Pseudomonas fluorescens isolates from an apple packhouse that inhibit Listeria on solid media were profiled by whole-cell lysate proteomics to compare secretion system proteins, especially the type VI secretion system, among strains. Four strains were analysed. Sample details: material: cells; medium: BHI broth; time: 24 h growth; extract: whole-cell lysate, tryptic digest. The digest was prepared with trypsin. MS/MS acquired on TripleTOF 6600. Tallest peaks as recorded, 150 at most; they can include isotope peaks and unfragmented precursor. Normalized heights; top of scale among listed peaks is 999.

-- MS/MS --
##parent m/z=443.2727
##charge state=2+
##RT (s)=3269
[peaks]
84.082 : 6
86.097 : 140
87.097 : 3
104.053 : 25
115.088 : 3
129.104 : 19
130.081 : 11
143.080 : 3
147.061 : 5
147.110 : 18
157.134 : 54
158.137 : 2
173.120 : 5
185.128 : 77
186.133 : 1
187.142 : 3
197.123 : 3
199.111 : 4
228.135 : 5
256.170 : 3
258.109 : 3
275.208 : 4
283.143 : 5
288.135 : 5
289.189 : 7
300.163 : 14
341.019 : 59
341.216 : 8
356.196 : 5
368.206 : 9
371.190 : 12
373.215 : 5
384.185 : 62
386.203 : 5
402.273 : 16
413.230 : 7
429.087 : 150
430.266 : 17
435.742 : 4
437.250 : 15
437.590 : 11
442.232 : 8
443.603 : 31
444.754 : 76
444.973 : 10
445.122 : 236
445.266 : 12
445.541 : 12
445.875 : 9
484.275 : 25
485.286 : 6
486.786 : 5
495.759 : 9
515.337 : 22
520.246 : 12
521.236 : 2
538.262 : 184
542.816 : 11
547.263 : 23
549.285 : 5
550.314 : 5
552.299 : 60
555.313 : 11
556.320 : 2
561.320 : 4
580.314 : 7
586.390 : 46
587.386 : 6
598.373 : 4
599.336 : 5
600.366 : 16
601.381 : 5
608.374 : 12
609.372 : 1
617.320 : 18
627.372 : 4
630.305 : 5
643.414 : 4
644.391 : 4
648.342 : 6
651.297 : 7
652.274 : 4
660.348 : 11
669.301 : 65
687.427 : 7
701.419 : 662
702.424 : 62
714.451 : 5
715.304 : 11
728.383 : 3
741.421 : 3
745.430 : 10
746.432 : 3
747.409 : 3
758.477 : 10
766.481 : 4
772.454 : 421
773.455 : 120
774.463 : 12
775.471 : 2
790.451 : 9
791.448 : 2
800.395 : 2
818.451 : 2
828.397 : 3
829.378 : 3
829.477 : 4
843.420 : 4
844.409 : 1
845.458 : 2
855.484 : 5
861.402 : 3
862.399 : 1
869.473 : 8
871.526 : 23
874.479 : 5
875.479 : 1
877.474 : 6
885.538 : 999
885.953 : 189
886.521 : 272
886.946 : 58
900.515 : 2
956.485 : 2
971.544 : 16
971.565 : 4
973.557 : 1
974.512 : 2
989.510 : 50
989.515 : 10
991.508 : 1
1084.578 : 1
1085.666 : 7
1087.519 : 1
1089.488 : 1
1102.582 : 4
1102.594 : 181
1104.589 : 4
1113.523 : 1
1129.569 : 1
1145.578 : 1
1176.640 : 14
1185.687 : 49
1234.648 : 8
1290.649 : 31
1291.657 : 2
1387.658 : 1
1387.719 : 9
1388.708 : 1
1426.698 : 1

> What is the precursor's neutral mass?
Taking the proton mass 1.00728 off the m/z and then multiplying by 2 gives 884.531 Da.

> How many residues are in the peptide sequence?
Peptide length = 9 residues.

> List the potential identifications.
{"IADALLAAK": "99%"}

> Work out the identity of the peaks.
ion	m/z
p	885.538
y7	701.419
y8	772.454
L/I immonium	86.097
y8 isotope	773.455
b2	185.128
y7 isotope	702.424
a2	157.134
y6	586.390
b5	484.275
y1	147.110
y4	402.273
y8 2nd isotope	774.463
b4	371.190
y3	289.189
int ADA	258.109
a2 isotope	158.137
y8 3rd isotope	775.471
b2 isotope	186.133

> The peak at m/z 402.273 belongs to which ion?
Ion: y4. m/z: 402.273. Corresponds to the last 4 residues (LAAK), charge 1+.